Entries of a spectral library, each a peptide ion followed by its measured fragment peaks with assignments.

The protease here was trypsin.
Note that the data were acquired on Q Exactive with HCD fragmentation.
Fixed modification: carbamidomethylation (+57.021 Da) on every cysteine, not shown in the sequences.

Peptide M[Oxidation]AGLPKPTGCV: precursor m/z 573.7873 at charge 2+
120.0814(0.08)
127.0871(0.21)
129.1028(0.28)
130.0656(0.09)
130.0867(0.05)
132.0815(0.08)
133.0434(0.06) "imm C(cam)"
136.0760(0.04)
147.1136(0.06)
155.0819(0.15) "b2-CH4SO"
158.0606(0.08)
159.0922(0.16)
170.0606(0.05)
171.1133(0.06) "int GL"
184.0726(0.04)
191.0855(0.40) "a2"
199.1083(0.09) "int PT"
212.1037(0.13) "b3-CH4SO"
218.0600(0.09) "int GC"
219.0804(1.00) "b2"
226.1555(0.37) "int PK"
235.1197(0.05)
276.1020(0.46) "b3"
278.1186(0.08) "y2"
289.1342(0.07)
297.1925(0.05)
307.1433(0.11)
325.1886(0.05) "b4-CH4SO"
335.1394(0.05) "y3"
361.1905(0.11) "a4"
389.1864(0.05) "b4"
416.1609(0.11) "int PTGC"
481.2797(0.05) "int PKPTG"
533.2403(0.69) "y5"
641.3098(0.12) "int PKPTGC"
661.3361(0.07) "y6"
758.3886(0.51) "y7"
928.4924(0.11) "y9"
999.5321(0.05) "y10"
1009.5176(0.06)
Match confidence: confident

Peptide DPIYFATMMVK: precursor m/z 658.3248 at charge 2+
120.0809(1.00) "imm F"
126.0913(0.25)
127.0867(0.19)
129.1020(0.41) "y1-H2O"
130.0863(0.25) "y1-NH3"
136.0757(0.70) "imm Y"
141.1019(0.39)
143.1176(0.36)
147.1125(0.33) "y1"
155.0810(0.21)
159.0917(0.26)
169.0969(0.27)
169.1339(0.24)
171.1128(0.22)
173.1286(0.37)
183.1490(0.53)
185.0919(0.69) "a2"
196.0606(0.42)
197.1288(0.20)
211.1440(0.22)
213.0871(0.70) "b2"
225.1597(0.22)
226.1186(0.25)
263.1390(0.27)
283.1443(0.28)
294.1804(0.23)
320.1605(0.21) "int FAT"
326.1706(0.38) "b3"
377.2196(0.19) "y3"
446.2733(0.19)
483.2567(0.54)
632.3549(0.21)
792.4191(0.19)
827.4130(0.32) "y7"
921.5022(0.40)
990.4818(0.42) "y8"
992.5287(0.28)
1002.5383(0.19)
1003.5342(0.32)
1089.5897(0.23)
Match confidence: confident